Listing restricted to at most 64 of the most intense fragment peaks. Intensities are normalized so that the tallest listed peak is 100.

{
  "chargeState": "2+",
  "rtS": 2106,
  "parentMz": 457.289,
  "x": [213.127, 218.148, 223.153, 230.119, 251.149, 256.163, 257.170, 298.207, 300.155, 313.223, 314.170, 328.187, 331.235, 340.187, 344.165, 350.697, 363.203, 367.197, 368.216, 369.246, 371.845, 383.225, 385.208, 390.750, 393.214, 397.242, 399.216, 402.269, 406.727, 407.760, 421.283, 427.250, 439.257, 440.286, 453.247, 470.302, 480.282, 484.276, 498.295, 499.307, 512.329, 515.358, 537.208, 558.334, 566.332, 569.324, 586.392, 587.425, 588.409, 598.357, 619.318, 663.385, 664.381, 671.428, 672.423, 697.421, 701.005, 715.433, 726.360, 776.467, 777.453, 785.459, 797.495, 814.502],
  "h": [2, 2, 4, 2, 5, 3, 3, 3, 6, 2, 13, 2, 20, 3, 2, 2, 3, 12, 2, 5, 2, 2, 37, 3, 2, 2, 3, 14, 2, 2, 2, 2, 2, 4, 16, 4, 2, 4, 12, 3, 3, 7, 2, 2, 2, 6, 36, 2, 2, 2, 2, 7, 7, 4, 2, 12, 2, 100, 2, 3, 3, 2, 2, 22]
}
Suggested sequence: VVEALAIAK
Est. probability: 99%
Modifications: none | Elemental formula: C42H76N10O12 | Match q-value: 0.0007 | Protein match: Phosphate acetyltransferase (pta, A0AAP2H308) | Protein's organism: Phocaeicola dorei | Observed mass: 912.563 Da | Stretches of unproven order: A8-K9
Fragment assignments: 218.148 y2 | 256.163 int. ALA | 300.155 int. VEA | 313.223 y3-H2O | 314.170 int. EAL | 328.187 b3 | 331.235 y3 | 385.208 int. EALA | 399.216 b4 | 402.269 y4 | 407.760 y8^2 | 515.358 y5 | 586.392 y6 | 697.421 y7-H2O | 715.433 y7 | 814.502 y8

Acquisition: The specimen is from Phocaeicola dorei CL02T00C15. The study asks how Bacteroides species change Clostridioides difficile toxin expression in mixed biofilms. Proteomics compares Phocaeicola (Bacteroides) dorei biofilms grown alone with biofilms co-cultured with C. difficile, three biological replicates each. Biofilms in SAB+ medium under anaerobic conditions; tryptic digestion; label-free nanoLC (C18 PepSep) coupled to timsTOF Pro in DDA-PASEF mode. Sample conditions: strain: CL02T00C15; medium: SAB+ broth. enzyme=trypsin. Tandem mass spectra were obtained on timsTOF Pro.